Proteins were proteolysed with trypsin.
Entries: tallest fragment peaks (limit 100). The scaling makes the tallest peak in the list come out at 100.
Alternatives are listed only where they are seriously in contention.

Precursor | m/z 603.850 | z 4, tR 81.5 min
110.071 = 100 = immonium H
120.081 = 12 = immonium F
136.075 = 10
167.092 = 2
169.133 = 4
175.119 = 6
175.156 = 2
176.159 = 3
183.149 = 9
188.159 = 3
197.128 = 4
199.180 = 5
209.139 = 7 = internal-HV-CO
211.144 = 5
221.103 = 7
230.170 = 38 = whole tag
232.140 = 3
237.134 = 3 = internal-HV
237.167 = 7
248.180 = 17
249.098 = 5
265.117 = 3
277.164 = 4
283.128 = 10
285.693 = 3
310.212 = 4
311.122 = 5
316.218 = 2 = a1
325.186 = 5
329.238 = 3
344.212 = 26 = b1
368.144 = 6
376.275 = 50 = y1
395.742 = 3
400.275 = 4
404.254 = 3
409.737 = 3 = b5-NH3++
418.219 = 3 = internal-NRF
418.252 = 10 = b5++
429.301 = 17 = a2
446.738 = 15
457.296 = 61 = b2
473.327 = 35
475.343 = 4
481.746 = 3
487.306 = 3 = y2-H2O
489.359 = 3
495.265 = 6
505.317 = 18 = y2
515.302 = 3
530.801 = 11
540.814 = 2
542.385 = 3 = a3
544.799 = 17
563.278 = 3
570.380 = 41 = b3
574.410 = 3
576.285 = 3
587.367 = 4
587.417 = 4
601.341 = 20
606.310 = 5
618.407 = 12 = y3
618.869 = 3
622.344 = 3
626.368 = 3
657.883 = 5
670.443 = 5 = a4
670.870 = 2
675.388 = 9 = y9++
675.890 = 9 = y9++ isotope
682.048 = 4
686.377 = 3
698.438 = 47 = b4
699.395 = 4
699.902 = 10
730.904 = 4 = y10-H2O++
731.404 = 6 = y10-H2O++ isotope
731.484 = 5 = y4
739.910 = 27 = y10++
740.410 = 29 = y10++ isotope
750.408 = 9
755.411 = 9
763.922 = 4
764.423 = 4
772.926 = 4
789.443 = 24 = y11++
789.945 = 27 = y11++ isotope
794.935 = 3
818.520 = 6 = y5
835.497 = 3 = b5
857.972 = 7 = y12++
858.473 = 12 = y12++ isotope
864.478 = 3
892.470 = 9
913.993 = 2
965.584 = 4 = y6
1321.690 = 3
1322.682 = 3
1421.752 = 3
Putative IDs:
* [TMT6plex]-NIIQHVENNRFSLLEK[TMT6plex] 0.99
Modified residues: a TMT 6/10/11-plex tag on the N-terminus and a TMT 6/10/11-plex tag on K16; Elemental formula: C102[13C]8H180N28[15N]2O30; Monoisotopic mass: 2411.3691 Da; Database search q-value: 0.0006; Neutral mass: 2411.371 Da; Order not fixed by the main ion series: N8-R10